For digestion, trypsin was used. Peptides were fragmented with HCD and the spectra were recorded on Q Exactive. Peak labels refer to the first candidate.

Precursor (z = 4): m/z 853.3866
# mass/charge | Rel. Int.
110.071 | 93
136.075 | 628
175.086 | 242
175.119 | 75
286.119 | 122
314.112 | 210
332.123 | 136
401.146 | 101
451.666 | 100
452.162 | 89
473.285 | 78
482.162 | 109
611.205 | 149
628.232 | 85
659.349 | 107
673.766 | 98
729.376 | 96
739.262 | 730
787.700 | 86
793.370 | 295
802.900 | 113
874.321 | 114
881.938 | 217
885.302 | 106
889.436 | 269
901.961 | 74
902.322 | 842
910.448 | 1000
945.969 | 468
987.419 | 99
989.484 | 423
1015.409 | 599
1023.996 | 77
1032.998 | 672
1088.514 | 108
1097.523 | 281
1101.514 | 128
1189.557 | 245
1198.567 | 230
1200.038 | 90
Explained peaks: {"175.119": "y1 +R", "473.285": "y4 +QLG", "659.349": "y6 +GE", "889.436": "y8 +TE", "1101.514": "y10 +PD", "729.376": "y13 2+ +SIR", "802.900": "y14 2+ +F", "881.938": "y16 2+ +GT", "910.448": "y17 2+ +G", "945.969": "y18 2+ +A", "989.484": "y19 2+ +S", "1032.998": "y20 2+ +S", "1097.523": "y21 2+ +E", "1198.567": "y22 2+ +W[Oxidation]", "482.162": "b4", "611.205": "b5 +E", "739.262": "b6 +Q", "902.322": "b7 +Y", "451.666": "b7 2+", "1015.409": "b8 +I", "673.766": "b10 2+ +W[Oxidation]E", "1023.996": "y20-H2O 2+", "1088.514": "y21-H2O 2+", "1189.557": "y22-H2O 2+", "885.302": "b7-NH3", "987.419": "a8", "314.112": "int W[Oxidation]E-H2O", "332.123": "int W[Oxidation]E", "110.071": "immonium H", "136.075": "immonium Y"}
ID: HNDDEQYIW[Oxidation]ESSAGGTFSIRPDTEGEQLGR (strong, 90%)
Mods: oxidation on W9
Elemental formula: C144H212N42O55
Monoisotopic mass: 3409.5083 Da
Intensity explained: 87%
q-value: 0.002
Residues the ladder does not order: H1-D4, G15-T16, S18-R20, P21-D22, T23-E24, G25-E26, Q27-G29